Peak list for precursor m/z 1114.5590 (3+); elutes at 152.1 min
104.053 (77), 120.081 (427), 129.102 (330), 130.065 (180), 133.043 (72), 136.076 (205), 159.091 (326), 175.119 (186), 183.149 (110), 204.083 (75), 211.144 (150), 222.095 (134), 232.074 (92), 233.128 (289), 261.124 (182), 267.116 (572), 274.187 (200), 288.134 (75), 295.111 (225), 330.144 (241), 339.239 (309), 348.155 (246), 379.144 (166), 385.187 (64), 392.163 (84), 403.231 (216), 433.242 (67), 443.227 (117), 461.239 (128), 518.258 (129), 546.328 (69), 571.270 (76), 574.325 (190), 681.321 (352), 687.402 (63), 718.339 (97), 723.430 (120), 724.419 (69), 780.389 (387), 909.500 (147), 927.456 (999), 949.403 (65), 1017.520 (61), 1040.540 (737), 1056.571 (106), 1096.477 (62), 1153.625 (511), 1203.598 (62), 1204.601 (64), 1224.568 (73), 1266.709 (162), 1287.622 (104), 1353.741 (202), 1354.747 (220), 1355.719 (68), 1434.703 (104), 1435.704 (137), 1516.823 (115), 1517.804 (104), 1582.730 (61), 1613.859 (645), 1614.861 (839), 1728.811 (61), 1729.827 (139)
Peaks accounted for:
104.053: imm M
120.081: imm F
133.043: imm C(cam)
136.076: imm Y
159.091: imm W
175.119: y1
183.149: internal PL-28
211.144: internal PL
232.074: internal C[Carbamidomethyl]A
233.128: internal YP-28
261.124: internal YP
267.116: a2
274.187: y2
288.134: internal TW
295.111: b2
330.144: internal PYS-18
339.239: internal PLK
348.155: internal PYS
379.144: internal FC[Carbamidomethyl]A
385.187: internal PTW
392.163: b3
403.231: y3
461.239: internal PYSL
518.258: y4
571.270: internal PTWW
574.325: internal PYSLL
681.321: y5
718.339: internal PTWWF
780.389: y6
927.456: y7
1017.520: b8
1040.540: y8
1153.625: y9
1203.598: b9
1204.601: b9 isotope
1266.709: y10
1353.741: y11
1354.747: y11 isotope
1613.859: y13
1614.861: y13 isotope
1728.811: b13
Assignment: MYPLKPTWWFC[Carbamidomethyl]AFPYSLLIFVYDEVR (confidence 99%)
Modifications: carbamidomethylation on C11
Elemental formula: C166H229N33O37S2
Precursor mass error: +1.7 ppm
Bonds covered: 16 of 25
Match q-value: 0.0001
Taxon: Mus musculus

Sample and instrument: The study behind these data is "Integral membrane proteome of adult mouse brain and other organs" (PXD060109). The specimen is from Mus musculus. Sample conditions: genotype: wild type; material: intestine; extract: integral membrane fraction (carbonate-extracted); time: adult. Protease for the digest: trypsin.